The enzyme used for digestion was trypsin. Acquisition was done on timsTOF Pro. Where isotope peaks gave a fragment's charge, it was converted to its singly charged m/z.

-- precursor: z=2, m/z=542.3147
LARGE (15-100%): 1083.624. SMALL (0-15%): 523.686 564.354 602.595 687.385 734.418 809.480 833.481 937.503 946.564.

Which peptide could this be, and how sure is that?
* HIVK[+86.0368]MLEK (0.90)

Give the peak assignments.
734.42 [y5] | 833.48 [y6] | 946.56 [y7] | 564.35 [b4] | 937.50 [b7] | 1083.62 [prec]

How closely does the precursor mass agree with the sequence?
Since the calculated m/z is 542.3152, the error works out to -0.9 ppm.

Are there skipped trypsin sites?
Missed cleavages: none.

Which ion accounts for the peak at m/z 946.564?
What appears at m/z 946.564 is y7, namely the last 7 residues (IVKMLEK), charge 1+.